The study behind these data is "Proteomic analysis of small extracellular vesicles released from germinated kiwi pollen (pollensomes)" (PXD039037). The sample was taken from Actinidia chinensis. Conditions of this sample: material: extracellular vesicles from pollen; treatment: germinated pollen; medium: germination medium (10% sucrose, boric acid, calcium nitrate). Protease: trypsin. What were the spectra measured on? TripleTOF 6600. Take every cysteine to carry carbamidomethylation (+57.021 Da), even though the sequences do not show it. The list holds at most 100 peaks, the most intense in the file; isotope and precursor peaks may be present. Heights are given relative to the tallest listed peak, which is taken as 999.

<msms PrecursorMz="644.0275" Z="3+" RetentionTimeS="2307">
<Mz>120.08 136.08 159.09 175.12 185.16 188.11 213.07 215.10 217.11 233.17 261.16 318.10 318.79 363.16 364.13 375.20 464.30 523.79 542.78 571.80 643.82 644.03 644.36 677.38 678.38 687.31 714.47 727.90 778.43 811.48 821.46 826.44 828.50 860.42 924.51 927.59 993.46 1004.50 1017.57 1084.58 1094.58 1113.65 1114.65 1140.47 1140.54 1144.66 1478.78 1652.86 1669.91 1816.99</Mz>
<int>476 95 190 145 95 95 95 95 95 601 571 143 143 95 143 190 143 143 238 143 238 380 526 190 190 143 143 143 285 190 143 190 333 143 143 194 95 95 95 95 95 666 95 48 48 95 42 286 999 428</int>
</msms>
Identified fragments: 120.08 -> immonium F | 159.09 -> immonium W | 233.17 -> a2+ | 261.16 -> b2+ | 375.20 -> b3+ | 687.31 -> b6-NH3+ | 714.47 -> y6+ | 727.90 -> y12++ | 778.43 -> y13++ | 811.48 -> y7-NH3+ | 826.44 -> y14-H2O++ | 828.50 -> y7+ | 927.59 -> y8+ | 1084.58 -> b9-H2O+ | 1113.65 -> y9+ | 1114.65 -> y9+ 13C | 1652.86 -> y14-NH3+ | 1669.91 -> y14+ | 1816.99 -> y15+
First choice: IFNTNNLWVNLNAIKR
Conf.: 99%
Formula: C88H140N26O23
Monoisotopic mass: 1929.0585 Da
Intensity explained: 58%